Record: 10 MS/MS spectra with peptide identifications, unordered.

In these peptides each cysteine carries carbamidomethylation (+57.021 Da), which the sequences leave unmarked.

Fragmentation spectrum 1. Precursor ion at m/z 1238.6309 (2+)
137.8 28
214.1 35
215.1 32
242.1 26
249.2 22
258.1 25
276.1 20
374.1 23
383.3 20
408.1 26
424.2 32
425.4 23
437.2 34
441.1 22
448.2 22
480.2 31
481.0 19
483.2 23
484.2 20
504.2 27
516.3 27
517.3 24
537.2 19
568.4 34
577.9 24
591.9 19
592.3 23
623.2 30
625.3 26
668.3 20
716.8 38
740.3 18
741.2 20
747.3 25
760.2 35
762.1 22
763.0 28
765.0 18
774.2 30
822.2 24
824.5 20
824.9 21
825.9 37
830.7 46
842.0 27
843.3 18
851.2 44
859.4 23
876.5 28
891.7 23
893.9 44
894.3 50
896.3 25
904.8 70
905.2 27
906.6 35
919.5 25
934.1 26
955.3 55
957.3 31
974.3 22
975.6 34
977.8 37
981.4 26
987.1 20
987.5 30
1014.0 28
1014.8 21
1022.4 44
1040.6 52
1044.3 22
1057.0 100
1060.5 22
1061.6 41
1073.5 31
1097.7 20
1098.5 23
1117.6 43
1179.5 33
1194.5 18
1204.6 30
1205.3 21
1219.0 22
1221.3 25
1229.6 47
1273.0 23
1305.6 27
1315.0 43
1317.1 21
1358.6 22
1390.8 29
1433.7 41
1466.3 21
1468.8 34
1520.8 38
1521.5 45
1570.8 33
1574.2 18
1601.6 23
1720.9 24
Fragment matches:
b4-NH3	424.2
b4	441.1
y4	504.2
b5-NH3	537.2
b6-H2O	623.2
y7	747.3
b8	843.3
y8-NH3	859.4
y8	876.5
y9-NH3	987.5
y11	1204.6
prec-H2O^2	1229.6
y12	1305.6
y13	1433.7
y14	1520.8
y16	1720.9
Best candidate: QALQLSDSLSQTISQESGVTVER
Assignment confidence: fairly confident, 90%
Protein: Uncharacterized protein (Tery_0869, Q117Q0)

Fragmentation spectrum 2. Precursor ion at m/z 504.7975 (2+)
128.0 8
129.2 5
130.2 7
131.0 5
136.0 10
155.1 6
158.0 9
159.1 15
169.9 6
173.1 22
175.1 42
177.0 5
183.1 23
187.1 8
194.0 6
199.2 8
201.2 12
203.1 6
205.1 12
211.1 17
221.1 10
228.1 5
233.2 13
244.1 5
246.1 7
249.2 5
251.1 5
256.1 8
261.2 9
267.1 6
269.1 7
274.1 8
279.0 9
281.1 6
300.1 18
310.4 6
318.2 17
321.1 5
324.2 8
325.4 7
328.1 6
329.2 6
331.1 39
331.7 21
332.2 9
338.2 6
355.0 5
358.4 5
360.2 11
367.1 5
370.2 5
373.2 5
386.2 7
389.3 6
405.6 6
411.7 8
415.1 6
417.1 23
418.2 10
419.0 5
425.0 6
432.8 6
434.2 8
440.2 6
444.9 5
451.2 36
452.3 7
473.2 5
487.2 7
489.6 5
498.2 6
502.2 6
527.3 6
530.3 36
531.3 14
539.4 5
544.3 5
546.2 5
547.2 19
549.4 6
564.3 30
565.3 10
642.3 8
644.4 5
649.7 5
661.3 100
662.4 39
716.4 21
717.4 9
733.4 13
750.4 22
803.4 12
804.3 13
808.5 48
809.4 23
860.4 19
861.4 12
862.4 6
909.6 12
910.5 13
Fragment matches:
imm Y	136.0
a2	173.1
y1	175.1
b2-H2O	183.1
b2	201.2
y2-NH3	321.1
y5^2	331.1
y2	338.2
y3	451.2
y3 M+1	452.3
y4	564.3
y4 M+1	565.3
y5	661.3
y5 M+1	662.4
y6	808.5
y6 M+1	809.4
y7	909.6
Best candidate: VTFPILYR
Assignment confidence: confident, 99%
Protein: Alpha/beta hydrolase fold (Tery_3526, Q10YQ9)

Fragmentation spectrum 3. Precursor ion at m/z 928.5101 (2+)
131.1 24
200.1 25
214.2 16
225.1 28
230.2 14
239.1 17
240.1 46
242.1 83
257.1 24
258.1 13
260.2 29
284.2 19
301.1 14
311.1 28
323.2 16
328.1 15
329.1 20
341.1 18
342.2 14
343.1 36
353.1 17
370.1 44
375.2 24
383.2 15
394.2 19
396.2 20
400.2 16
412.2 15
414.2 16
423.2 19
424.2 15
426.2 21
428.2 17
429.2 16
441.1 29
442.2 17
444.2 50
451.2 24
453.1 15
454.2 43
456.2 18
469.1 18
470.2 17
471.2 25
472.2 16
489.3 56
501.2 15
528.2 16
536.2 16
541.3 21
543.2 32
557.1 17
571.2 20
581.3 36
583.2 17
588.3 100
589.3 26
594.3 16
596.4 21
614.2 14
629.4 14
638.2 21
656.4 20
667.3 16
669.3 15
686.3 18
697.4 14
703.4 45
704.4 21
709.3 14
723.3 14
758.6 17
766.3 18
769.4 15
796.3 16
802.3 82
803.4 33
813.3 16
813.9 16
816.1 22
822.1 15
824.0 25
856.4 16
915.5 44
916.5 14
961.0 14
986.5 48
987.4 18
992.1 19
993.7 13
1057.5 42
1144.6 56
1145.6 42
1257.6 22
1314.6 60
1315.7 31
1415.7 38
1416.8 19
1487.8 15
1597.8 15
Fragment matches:
a2	214.2
b2-NH3	225.1
b2	242.1
y2	260.2
b3-NH3	353.1
b3	370.1
y3	375.2
b4-H2O	423.2
b4	441.1
y4-H2O	471.2
y4	489.3
a6 or y5-NH3	571.2
b6-H2O	581.3
y5	588.3
y5 M+1	589.3
y12^2	629.4
y6-NH3	686.3
y6	703.4
y6 M+1	704.4
y7	802.3
y7 M+1	803.4
y8	915.5
y8 M+1	916.5
y9	986.5
y9 M+1	987.4
y10	1057.5
y11	1144.6
y11 M+1	1145.6
y12	1257.6
y13	1314.6
y13 M+1	1315.7
y14	1415.7
y14 M+1	1416.8
y16-NH3	1597.8
Best candidate: IQQATGLSAAIVDVNDLK
Assignment confidence: confident, 99%
Protein: F420-0:Gamma-glutamyl ligase (Tery_4381, Q10WK3)

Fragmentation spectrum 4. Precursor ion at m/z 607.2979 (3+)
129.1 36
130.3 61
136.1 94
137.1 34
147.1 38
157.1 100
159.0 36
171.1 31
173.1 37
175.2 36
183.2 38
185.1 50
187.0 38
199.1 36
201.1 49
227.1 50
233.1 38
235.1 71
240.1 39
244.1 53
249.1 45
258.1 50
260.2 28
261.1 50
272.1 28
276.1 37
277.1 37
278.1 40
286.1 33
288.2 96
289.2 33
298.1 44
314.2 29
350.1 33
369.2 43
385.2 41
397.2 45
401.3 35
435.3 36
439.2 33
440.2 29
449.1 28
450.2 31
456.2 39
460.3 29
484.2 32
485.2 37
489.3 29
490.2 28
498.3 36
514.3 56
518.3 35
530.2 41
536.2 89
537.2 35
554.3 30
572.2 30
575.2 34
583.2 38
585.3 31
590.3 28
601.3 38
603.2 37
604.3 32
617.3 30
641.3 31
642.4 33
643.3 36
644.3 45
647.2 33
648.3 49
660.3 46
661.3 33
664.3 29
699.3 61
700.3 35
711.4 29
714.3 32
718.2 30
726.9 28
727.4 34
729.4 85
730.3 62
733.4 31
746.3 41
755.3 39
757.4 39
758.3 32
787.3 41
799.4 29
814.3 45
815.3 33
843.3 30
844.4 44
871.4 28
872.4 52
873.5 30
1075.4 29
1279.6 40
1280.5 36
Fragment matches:
imm Y	136.1
y1	147.1
a2	235.1
y2	276.1
b3	350.1
y3	439.2
y4	536.2
y4 M+1	537.2
prec-H2O^3	601.3
b6	647.2
y5	699.3
y5 M+1	700.3
y12-H2O^2	726.9
b7	746.3
y6	814.3
Best candidate: VYSPEAVFLDYPYEK
Assignment confidence: confident, 99%
Protein: Sulfotransferase (Tery_1486, Q115Q0)

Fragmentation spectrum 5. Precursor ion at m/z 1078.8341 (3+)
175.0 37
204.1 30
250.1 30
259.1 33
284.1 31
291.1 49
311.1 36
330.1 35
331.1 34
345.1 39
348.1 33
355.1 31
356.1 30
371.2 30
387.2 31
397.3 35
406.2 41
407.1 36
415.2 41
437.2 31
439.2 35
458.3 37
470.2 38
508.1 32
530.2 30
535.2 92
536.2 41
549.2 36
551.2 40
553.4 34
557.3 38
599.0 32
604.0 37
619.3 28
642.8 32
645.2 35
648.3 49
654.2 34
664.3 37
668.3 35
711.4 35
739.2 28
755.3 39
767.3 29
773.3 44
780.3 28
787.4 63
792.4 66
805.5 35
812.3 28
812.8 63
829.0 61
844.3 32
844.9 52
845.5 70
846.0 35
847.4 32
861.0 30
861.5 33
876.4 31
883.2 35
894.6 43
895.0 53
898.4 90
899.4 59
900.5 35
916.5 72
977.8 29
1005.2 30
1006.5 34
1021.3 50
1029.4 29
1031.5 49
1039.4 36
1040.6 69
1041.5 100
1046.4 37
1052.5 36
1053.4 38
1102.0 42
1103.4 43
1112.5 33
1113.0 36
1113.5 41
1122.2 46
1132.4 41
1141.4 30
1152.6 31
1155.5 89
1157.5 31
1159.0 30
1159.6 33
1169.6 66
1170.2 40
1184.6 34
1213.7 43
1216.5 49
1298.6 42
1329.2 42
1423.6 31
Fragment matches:
y2	204.1
y3	291.1
b3	348.1
y4	406.2
y5	535.2
y5 M+1	536.2
y6	648.3
y8	898.4
y8 M+1	899.4
b10	1031.5
y20^2	1052.5
y10	1112.5
b22^2	1113.0
b11	1132.4
y11	1169.6
Best candidate: EM(ox)AISPVDATTTSVSEGMELGTISYLEDSGK
Assignment confidence: fairly confident, 90%
Protein: Phycobiliprotein ApcE (Tery_2210, Q112Y5)

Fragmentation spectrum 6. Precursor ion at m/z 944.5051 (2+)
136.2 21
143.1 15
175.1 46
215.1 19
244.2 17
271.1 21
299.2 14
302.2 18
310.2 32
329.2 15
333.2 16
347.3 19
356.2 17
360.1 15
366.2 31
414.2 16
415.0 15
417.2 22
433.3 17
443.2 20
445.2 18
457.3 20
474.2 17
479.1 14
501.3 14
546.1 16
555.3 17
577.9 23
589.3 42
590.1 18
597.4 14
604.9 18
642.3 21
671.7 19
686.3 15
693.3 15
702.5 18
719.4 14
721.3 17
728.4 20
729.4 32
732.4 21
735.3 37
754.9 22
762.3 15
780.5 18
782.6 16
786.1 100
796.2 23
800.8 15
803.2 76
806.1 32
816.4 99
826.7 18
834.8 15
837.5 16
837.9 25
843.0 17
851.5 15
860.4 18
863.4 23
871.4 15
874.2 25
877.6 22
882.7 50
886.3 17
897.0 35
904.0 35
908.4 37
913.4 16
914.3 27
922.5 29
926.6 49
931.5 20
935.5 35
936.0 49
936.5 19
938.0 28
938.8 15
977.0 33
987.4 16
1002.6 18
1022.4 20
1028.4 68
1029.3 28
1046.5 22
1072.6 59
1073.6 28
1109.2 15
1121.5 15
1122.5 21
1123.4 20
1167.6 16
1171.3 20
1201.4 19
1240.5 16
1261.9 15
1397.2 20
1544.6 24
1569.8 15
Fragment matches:
y1	175.1
b2	215.1
y3-NH3	302.2
b3-H2O	310.2
y4	433.3
b4-H2O	457.3
y6	589.3
b7-H2O	686.3
y7	702.5
y8	816.4
y16^2	837.5
b8	860.4
y9-H2O	913.4
y9	931.5
prec-H2O^2	935.5
y10	1028.4
y10 M+1	1029.3
b10	1072.6
b10 M+1	1073.6
y11-NH3	1167.6
b15	1569.8
Best candidate: LTLFAGTRPDNIGVNSGR
Assignment confidence: confident, 99%
Protein: DUF1499 domain-containing protein (Tery_1824, Q114J3)

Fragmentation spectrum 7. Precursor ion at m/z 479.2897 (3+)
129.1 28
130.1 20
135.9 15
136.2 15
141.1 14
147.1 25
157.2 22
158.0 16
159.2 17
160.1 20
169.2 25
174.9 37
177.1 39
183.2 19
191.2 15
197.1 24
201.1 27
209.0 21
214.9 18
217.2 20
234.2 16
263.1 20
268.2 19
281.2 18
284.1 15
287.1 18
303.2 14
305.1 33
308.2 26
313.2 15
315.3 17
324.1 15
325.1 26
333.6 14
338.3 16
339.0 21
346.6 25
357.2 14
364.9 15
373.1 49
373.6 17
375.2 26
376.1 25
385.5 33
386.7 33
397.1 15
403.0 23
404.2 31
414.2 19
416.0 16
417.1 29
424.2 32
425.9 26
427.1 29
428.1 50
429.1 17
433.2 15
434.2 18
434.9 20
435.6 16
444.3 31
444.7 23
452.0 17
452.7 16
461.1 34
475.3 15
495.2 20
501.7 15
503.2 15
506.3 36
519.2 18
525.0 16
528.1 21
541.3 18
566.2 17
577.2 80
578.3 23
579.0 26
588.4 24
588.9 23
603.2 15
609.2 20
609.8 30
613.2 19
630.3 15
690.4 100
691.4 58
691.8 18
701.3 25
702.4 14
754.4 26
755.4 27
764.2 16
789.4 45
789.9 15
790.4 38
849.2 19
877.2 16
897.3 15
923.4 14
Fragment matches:
y1	147.1
y2	234.2
y3	305.1
y4	404.2
b5	428.1
b5 M+1	429.1
y5	475.3
y6	588.4
y7	701.3
y7 M+1	702.4
Best candidate: VAEAGPPILLAVASK
Assignment confidence: fairly confident, 90%
Protein: FeMo cofactor biosynthesis protein NifB (Tery_4133, Q10X83)

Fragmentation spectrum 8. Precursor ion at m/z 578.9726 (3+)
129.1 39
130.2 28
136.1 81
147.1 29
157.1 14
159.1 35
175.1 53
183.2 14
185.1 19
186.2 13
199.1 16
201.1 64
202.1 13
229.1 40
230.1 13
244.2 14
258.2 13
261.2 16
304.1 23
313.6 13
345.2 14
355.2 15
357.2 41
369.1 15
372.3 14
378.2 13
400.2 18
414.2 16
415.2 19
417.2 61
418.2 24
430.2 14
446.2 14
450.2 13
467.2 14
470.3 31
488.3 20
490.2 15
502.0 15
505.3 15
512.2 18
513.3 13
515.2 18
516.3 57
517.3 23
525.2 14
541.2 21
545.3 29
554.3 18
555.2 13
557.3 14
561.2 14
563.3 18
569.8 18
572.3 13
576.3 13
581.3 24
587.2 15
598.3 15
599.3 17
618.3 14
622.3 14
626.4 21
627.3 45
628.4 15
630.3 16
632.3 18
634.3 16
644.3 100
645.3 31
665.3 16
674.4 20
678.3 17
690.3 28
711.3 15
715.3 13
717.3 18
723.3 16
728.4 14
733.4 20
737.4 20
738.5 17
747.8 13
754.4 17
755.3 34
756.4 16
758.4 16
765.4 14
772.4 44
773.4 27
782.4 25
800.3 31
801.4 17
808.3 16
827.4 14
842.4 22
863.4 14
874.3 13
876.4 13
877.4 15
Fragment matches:
imm Y	136.1
y1-H2O	157.1
y1	175.1
a2	201.1
b2	229.1
y2	304.1
b7^2	372.3
b4	414.2
y3	417.2
y3 M+1	418.2
y4	516.3
y4 M+1	517.3
y5-H2O	626.4
y5-NH3	627.3
y5-NH3 M+1	628.4
y5	644.3
y5 M+1	645.3
y6-H2O or y13^2	754.4
y6-NH3	755.3
y6-NH3 M+1	756.4
y6	772.4
y6 M+1	773.4
b8	800.3
b8 M+1	801.4
Best candidate: DLGKVETGYQQVLER
Assignment confidence: confident, 99%
Protein: Phosphoribosylaminoimidazole-succinocarboxamide synthase (purC, Q10VV0)

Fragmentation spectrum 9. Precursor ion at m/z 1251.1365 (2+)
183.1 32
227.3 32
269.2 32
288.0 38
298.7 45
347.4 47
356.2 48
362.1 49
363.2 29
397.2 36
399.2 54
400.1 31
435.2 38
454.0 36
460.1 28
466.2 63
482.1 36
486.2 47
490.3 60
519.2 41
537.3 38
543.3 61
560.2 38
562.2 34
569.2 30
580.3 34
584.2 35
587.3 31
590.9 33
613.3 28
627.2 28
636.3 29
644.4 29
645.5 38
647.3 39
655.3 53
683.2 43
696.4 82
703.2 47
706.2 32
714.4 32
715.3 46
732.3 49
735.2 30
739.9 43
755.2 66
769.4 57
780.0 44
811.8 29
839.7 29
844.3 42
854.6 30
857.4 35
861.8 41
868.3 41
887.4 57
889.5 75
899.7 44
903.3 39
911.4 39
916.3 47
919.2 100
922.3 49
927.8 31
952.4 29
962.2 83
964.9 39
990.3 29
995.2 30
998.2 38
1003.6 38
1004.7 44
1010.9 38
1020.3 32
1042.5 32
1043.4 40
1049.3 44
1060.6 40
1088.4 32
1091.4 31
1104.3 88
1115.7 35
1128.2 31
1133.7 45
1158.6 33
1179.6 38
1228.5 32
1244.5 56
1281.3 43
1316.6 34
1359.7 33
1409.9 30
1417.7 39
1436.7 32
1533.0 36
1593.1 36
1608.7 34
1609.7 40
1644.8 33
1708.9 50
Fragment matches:
b4	397.2
y4	490.3
y6-NH3	627.2
y6	644.4
b7	696.4
y8	844.3
y12	1316.6
Best candidate: VPLSNNAVVYQDDLEISPGPAFR
Assignment confidence: fairly confident, 90%
Protein: Uncharacterized protein (Tery_4120, Q10X96)

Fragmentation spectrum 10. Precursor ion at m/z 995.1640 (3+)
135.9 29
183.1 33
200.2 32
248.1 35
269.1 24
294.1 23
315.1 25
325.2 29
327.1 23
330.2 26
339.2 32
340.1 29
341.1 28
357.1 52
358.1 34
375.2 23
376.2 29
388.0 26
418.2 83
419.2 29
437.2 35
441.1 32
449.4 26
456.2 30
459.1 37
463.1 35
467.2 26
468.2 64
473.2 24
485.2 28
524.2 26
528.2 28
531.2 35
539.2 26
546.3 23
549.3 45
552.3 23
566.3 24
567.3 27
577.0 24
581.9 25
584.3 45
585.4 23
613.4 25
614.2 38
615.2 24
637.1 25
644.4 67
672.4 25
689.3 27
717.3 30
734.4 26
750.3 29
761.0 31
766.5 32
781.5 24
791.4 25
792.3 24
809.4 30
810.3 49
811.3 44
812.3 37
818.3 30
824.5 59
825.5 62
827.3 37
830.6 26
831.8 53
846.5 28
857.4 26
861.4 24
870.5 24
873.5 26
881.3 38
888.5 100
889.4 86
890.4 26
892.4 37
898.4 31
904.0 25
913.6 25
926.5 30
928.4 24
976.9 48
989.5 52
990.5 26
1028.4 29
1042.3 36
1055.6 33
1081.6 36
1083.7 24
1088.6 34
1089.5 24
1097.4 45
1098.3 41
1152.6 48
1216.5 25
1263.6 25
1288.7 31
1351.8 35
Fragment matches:
imm Y	135.9
a2	200.2
y2	248.1
b3-H2O	339.2
b3	357.1
y4	418.2
y4 M+1	419.2
b4-H2O	467.2
b4-NH3	468.2
b4	485.2
b5-H2O	566.3
b5	584.3
b5 M+1	585.4
y6	644.4
b15^2	766.5
y7	791.4
b7-H2O	809.4
b7	827.3
b8-NH3	881.3
y8	888.5
b8	898.4
y18^2	926.5
b9-NH3	1028.4
b21^2	1097.4
y10	1152.6
y12	1351.8
Best candidate: QVEQVNEAM(ox)SITGGATAQYTPM(ox)LLGITK
Assignment confidence: confident, 99%
Protein: DNA-directed RNA polymerase subunit beta' (rpoC2, Q110H3)

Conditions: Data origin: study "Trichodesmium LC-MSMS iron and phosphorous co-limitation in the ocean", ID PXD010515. This one is from Trichodesmium erythraeum IMS101. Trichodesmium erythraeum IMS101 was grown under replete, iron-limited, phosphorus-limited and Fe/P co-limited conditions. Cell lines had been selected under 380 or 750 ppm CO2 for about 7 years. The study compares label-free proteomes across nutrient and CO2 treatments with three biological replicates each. Conditions of this sample: strain: IMS101. Digestion: trypsin. The peptides were measured on Orbitrap Fusion. Low-resolution MS/MS; allow 0.5 m/z on fragment masses.